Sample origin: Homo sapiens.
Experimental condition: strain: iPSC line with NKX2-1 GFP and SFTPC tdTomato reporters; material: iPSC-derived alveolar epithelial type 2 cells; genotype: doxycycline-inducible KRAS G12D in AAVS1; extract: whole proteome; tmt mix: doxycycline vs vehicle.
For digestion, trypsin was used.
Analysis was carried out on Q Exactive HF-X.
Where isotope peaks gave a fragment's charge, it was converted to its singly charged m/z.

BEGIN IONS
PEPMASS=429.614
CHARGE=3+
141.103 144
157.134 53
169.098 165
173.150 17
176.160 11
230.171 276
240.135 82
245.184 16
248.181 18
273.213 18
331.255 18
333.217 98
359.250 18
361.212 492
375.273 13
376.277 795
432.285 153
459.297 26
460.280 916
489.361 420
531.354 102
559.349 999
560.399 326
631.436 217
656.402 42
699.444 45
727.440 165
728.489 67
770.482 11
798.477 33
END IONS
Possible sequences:
- (tmt)-MVVPAALK(tmt) (confidence 99%)
Calculated monoisotopic mass: 1285.8198 Da
Intensity explained: 97%
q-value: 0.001
Precursor neutral mass: 1285.820 Da
Residues whose order the peaks leave open: none
Explained peaks: 141.103 is PA-CO internal, 169.098 is PA internal, 230.171 is cleaved tag, 240.135 is PAA internal, 245.184 is y2^2+, 333.217 is a1, 359.250 is y1-NH3, 361.212 is b1, 376.277 is y1, 432.285 is a2, 460.280 is b2, 489.361 is y2, 531.354 is a3, 559.349 is b3, 560.399 is y3, 631.436 is y4, 656.402 is b4, 699.444 is a5, 727.440 is b5, 728.489 is y5, 770.482 is a6, 798.477 is b6